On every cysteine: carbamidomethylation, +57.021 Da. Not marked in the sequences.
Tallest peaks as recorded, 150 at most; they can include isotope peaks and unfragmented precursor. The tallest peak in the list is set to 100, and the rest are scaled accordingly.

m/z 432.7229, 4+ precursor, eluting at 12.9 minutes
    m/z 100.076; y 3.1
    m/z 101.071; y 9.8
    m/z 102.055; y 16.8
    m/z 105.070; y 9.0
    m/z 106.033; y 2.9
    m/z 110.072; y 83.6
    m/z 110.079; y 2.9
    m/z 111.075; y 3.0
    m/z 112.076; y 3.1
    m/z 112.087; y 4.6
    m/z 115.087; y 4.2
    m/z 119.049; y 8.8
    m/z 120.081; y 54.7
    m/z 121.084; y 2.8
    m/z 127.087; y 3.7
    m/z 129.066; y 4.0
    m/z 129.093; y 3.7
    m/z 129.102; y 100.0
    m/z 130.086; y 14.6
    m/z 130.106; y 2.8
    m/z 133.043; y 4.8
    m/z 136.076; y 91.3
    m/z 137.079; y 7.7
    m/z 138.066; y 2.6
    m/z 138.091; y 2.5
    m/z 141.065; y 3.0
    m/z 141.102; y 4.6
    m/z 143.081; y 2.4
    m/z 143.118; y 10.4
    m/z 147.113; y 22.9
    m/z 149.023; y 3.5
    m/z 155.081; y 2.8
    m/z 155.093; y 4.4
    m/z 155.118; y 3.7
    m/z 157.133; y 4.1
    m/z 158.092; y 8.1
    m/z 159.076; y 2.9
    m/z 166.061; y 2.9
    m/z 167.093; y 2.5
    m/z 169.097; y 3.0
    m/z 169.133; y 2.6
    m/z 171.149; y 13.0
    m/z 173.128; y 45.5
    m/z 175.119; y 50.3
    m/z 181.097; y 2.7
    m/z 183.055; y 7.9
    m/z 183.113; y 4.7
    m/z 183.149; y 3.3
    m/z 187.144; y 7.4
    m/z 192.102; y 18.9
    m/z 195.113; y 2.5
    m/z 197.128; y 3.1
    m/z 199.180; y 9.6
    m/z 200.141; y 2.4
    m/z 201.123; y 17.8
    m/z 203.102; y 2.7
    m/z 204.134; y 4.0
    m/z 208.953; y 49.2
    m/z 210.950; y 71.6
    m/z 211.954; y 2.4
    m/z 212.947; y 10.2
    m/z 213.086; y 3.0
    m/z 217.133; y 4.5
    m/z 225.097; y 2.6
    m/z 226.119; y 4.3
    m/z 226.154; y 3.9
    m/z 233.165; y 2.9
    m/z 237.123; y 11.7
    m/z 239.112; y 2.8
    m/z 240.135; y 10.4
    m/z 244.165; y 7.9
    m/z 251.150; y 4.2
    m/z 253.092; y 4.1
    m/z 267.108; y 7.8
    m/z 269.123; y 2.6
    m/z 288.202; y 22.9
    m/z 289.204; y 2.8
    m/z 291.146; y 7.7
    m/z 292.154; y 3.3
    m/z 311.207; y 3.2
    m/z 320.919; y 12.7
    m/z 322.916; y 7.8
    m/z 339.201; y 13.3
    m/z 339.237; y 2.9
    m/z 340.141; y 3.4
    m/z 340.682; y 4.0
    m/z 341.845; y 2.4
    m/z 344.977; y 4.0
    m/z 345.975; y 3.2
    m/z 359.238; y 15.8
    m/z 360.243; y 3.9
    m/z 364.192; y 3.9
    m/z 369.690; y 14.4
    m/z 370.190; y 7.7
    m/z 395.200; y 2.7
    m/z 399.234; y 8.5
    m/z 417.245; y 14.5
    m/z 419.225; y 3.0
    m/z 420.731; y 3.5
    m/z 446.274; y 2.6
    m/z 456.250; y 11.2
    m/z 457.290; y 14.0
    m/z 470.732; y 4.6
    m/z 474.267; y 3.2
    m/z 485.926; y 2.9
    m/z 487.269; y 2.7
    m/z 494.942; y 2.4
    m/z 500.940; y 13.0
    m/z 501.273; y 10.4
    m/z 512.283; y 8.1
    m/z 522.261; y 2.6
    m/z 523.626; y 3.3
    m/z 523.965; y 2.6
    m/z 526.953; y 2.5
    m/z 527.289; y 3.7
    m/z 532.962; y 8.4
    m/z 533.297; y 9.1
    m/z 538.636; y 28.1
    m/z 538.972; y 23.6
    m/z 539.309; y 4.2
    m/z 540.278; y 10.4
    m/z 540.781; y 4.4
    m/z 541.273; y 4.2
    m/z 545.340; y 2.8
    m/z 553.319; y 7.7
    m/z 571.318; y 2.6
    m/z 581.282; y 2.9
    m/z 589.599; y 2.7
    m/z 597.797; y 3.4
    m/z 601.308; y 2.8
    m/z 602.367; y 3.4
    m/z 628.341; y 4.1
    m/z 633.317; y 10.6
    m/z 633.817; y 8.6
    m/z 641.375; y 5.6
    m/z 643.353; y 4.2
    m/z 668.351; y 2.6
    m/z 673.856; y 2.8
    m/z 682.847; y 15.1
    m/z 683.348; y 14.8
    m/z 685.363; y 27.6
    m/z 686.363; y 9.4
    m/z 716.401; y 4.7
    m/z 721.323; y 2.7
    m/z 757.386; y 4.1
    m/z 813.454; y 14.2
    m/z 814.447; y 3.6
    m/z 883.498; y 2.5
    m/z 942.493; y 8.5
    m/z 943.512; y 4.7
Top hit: YTVVADHEKGGPDALR - confident
Formula: C75H118N22O25
Calculated monoisotopic mass: 1726.8638 Da
Error: -0.8 ppm
Backbone bonds with an ion: 13 of 15
Protein: Guanine nucleotide exchange factor DBS (MCF2L, O15068)
Position in protein: 1060-1075
Protein's organism: Homo sapiens
Residues whose order the peaks leave open: Y1-V3
Identified fragments:
immonium E	102.055
immonium H	110.072
immonium H 13C	111.075
immonium R-NH3	112.087
immonium Y	136.076
immonium Y 13C	137.079
y1-NH3	158.092
y1	175.119
a2	237.123
y2	288.202
y2 13C	289.204
y3	359.238
y3 13C	360.243
b3	364.192
internal HEK	395.200
y4-H2O	456.250
y4	474.267
b9²⁺	522.261
y10²⁺	540.278
y10²⁺ 13C	540.781
y5-H2O	553.319
y5	571.318
y11²⁺	597.797
y6	628.341
y12²⁺	633.317
y12²⁺ 13C	633.817
y13-H2O²⁺	673.856
y13²⁺	682.847
y13²⁺ 13C	683.348
y7	685.363
y7 13C	686.363
y8	813.454
y9	942.493

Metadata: Species: Homo sapiens. Sample conditions: strain: ZR-75-1; material: cultured breast cancer cells; health: breast carcinoma cell line; method: label-free LC-MS/MS, Q Exactive. The protein sample was treated with trypsin for digestion. The experiment used HCD for fragmentation.